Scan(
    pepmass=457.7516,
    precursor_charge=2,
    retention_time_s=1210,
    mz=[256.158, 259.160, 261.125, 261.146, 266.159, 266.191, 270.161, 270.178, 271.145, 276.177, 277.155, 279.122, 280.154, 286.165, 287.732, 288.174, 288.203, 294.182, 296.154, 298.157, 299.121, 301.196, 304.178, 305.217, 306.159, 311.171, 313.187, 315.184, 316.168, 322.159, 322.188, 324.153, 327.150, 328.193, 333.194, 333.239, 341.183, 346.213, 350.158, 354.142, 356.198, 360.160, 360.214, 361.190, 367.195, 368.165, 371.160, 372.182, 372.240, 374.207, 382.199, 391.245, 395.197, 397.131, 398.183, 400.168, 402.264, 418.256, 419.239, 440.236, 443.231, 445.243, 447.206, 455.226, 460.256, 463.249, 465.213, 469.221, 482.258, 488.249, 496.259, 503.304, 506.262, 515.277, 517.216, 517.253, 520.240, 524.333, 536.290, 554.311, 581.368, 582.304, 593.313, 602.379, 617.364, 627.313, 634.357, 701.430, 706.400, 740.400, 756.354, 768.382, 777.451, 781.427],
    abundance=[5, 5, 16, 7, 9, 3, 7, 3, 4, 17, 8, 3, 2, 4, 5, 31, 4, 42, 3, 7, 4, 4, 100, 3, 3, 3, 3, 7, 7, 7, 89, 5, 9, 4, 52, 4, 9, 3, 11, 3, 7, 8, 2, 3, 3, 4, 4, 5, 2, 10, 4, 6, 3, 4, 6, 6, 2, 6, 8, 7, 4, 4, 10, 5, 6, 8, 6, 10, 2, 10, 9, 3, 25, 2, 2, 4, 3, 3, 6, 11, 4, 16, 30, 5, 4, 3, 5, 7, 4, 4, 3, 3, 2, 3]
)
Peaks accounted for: {"304.18": "b3-H2O", "322.19": "b3", "333.19": "y2", "593.31": "y4", "582.30": "b5", "554.31": "a5", "447.21": "PYW internal", "374.21": "IPY internal", "496.26": "y3", "419.24": "b4", "315.18": "y2-H2O", "316.17": "y2-NH3", "391.25": "a4", "445.24": "AIPY internal", "706.40": "y5", "768.38": "b6"}
Plausible peptides:
1) HAIPYWK 0.95
Modifications: none | Formula: C46H63N11O9 | Calculated monoisotopic mass: 913.4810 Da | Explained intensity: 44% | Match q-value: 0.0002 | Neutral mass: 913.489 Da | Order not fixed by the main ion series: H1-A2

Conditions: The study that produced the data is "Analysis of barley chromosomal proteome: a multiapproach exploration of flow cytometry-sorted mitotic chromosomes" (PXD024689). Derived from Hordeum vulgare. The sample: strain: Morex. The digesting enzyme was trypsin. Instrument: maXis.